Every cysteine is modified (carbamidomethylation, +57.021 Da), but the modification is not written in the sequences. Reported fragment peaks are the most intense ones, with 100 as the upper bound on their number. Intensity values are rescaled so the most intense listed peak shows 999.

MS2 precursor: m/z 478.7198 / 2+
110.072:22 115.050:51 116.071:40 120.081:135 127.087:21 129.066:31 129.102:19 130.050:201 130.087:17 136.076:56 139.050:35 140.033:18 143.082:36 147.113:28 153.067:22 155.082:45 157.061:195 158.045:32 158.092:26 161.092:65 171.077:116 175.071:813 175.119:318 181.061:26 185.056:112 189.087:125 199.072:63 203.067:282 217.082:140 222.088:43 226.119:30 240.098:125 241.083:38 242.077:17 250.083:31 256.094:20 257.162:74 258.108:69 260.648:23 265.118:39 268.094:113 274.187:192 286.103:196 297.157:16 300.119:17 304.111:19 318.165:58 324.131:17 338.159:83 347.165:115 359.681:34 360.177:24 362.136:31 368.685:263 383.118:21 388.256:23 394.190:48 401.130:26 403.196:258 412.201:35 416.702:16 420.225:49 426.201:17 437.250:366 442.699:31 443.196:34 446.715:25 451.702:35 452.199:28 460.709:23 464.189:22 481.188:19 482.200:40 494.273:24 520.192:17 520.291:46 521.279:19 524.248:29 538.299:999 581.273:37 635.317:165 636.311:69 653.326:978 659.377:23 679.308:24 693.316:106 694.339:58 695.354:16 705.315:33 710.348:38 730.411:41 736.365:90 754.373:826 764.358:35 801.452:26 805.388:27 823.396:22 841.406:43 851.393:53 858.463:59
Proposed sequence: DSTDTYVR
How sure: confident, 99%
Molecular formula: C39H61N11O17
Theoretical neutral mass: 955.4247 Da
Share of listed intensity explained: 67%
Neutral mass: 955.425 Da
Ion assignments:
  136.08 imm. Y
  158.09 y1-NH3
  161.09 ST-CO internal
  171.08 ST-H2O internal
  175.07 a2
  175.12 y1
  185.06 b2-H2O
  189.09 ST internal
  199.07 TD-H2O internal
  203.07 b2
  217.08 TD internal
  257.16 y2-NH3
  260.65 y4-H2O 2+
  265.12 TY internal
  274.19 y2
  286.10 b3-H2O
  304.11 b3
  368.69 y6-H2O 2+
  401.13 b4-H2O
  412.20 y7-H2O 2+
  420.23 y3-NH3
  437.25 y3
  520.19 b5
  520.29 y4-H2O
  538.30 y4
  635.32 y5-H2O
  653.33 y5
  736.37 y6-H2O
  754.37 y6
  823.40 y7-H2O
  841.41 y7

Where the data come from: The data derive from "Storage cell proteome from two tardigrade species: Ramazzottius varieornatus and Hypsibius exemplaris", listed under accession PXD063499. Organisms in this study: Ramazzottius varieornatus and Hypsibius exemplaris. Experimental condition: material: storage cells; treatment: starved 48 h. The peptides result from digestion with trypsin. Spectra were acquired by HCD fragmentation; the instrument was Orbitrap Exploris 480.